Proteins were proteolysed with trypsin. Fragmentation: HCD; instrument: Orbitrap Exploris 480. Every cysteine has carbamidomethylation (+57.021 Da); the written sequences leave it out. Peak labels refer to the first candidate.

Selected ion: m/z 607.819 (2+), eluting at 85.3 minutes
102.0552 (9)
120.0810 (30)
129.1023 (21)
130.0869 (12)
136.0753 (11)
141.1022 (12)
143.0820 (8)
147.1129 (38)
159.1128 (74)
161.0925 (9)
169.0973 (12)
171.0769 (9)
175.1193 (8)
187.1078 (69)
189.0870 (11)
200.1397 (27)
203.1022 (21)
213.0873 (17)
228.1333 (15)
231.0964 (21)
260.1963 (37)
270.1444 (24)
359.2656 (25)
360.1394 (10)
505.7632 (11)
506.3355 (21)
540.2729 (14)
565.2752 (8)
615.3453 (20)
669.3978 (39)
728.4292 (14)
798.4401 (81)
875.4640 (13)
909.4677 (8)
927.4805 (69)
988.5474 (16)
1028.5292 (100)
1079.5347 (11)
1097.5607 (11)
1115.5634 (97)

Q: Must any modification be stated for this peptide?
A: Negative.

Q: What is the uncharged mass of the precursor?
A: The neutral mass is 1213.623 Da, from (m/z − 1.00728) × 2.

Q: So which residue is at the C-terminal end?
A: Lysine (K)

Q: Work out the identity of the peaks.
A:
- imm(E), 102.06
- imm(F), 120.08
- y1-H2O, 129.10
- y1-NH3, 130.09
- imm(Y), 136.08
- y1, 147.11
- a2, 159.11
- int(ST-CO), 161.09
- b2-H2O, 169.10
- int(ST-H2O), 171.08
- b2, 187.11
- int(ST), 189.09
- int(TE-CO), 203.10
- int(TE-H2O), 213.09
- int(TE), 231.10
- y2, 260.20
- b3-H2O, 270.14
- y3, 359.27
- int(TEE), 360.14
- y8-H2O++, 505.76
- y4, 506.34
- y5, 669.40
- y6, 798.44
- y7-H2O, 909.47
- y7, 927.48
- y8, 1028.53
- y9-H2O, 1097.56
- y9, 1115.56

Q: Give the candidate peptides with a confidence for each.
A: VSTEEYFVLK (prob. 99%)

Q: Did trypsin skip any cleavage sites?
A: No, none.

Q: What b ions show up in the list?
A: b2.

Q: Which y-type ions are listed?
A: y1, y2, y3, y4, y5, y6, y7, y8 and y9.

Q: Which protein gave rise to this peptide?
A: Acyl carrier protein AcpXL (acpXL, P0A2W5, Rhizobium leguminosarum), residues 69 to 78; number of other genes with the same peptide: 1.